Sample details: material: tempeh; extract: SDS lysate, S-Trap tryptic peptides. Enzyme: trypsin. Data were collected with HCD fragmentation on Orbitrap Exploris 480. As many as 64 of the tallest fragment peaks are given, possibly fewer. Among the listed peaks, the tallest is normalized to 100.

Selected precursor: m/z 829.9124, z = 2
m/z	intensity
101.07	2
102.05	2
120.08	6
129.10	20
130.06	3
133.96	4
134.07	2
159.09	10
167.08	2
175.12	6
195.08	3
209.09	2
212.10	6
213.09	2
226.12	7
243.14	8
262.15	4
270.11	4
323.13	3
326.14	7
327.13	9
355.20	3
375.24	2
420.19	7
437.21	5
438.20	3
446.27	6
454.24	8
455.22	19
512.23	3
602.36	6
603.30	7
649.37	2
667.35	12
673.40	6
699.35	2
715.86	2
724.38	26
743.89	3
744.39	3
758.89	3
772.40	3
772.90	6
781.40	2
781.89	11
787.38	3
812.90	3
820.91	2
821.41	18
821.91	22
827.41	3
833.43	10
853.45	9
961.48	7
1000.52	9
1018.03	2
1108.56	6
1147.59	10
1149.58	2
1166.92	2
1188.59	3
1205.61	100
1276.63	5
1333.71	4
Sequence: DGPLEFFGFSTSARK
Estimated probability: 0.99
Formula: C76H111N19O23
Calculated monoisotopic mass: 1657.8100 Da
Mass error: +0.1 ppm
Bond coverage: 8 of 14
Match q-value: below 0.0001
Neutral mass: 1657.810 Da
Residues whose order the peaks leave open: G8-F9, S10-K15
Fragment annotation: 649.37 y6 | 853.45 y8 | 1000.52 y9 | 1147.59 y10 | 1276.63 y11 | 743.89 y13^2 | 772.40 y14^2 | 270.11 b3 | 512.23 b5 | 129.10 y1-H2O | 820.91 parent-H2O^2 | 102.05 immonium E | 120.08 immonium F | 744.39 y13^2 M+1 | 772.90 y14^2 M+1